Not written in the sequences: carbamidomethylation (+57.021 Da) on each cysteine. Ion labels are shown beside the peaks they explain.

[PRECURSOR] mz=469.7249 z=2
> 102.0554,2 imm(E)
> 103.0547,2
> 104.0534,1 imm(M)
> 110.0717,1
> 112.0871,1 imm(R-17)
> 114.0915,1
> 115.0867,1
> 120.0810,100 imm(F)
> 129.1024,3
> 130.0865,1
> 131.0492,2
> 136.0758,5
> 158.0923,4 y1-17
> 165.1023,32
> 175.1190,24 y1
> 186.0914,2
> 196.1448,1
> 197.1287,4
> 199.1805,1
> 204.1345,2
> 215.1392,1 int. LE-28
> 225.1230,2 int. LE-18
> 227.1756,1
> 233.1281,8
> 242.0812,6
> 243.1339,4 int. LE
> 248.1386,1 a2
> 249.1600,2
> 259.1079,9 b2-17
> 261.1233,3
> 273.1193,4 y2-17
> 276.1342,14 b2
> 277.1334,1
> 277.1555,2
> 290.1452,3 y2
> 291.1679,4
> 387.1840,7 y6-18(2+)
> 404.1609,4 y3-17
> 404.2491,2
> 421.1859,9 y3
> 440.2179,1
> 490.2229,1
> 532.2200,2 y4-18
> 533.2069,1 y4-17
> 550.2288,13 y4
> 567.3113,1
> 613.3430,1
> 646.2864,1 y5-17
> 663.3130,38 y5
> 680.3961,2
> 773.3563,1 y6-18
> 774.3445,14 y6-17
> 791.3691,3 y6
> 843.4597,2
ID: FQLEMDR (confidence 0.99)
Modified residues: none | Formula: C40H63N11O13S | Calculated monoisotopic mass: 937.4328 Da | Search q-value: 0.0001 | Measured neutral mass: 937.435 Da | Residues the ladder does not order: none

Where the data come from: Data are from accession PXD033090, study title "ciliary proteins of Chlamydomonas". Sample origin: Chlamydomonas reinhardtii. Conditions of this sample: strain: 21gr (CC-1690, mt+); genotype: wild type; material: cilia. The proteins underwent trypsin digestion. The spectra come from Q Exactive HF, and fragmentation was by HCD.